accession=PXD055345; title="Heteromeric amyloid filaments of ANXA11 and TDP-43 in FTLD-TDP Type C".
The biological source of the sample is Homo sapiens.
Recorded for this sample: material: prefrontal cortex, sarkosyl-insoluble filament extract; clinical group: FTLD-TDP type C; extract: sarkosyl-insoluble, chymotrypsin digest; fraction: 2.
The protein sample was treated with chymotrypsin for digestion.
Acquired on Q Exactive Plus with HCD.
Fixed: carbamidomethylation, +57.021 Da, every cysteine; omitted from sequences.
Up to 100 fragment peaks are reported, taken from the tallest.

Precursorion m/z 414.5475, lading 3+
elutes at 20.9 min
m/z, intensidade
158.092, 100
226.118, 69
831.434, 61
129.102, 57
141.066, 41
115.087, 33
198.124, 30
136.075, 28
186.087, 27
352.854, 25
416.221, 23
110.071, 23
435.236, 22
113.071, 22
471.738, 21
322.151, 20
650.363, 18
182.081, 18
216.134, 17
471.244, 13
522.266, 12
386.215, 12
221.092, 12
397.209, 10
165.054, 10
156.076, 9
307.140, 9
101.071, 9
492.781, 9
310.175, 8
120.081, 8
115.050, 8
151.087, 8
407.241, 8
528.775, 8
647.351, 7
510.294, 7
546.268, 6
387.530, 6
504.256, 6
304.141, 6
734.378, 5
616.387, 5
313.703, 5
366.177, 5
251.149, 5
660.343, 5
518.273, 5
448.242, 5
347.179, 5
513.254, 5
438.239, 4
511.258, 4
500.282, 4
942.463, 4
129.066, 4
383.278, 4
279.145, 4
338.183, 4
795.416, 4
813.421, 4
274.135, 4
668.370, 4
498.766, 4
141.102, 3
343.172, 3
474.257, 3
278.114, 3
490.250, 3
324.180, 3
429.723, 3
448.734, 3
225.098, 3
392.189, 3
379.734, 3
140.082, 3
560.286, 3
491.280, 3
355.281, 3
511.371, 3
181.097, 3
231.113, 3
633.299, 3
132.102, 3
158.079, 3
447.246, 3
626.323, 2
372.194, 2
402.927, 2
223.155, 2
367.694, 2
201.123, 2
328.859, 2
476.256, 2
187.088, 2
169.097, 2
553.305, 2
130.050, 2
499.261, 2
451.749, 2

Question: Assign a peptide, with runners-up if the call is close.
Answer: NAPQPSHISKY
Match confidence: near certain

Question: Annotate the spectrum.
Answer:
101.071: immonium Q
110.071: immonium H
136.075: immonium Y
158.092: a2+
182.081: y1+
186.087: b2+
304.141: int PSH-H2O
310.175: y2+
322.151: int PSH
324.180: y5++
338.183: int SHI
352.854: y9+++
367.694: y6++
397.209: y3+
416.221: y7++
435.236: int PSHI
471.244: y8-H2O++
471.738: y8-NH3++
510.294: y4+
522.266: b10-NH3++
528.775: y9++
647.351: y5+
650.363: int PSHISK
660.343: int PQPSHI
734.378: y6+
813.421: y7-H2O+
831.434: y7+
942.463: y8-NH3+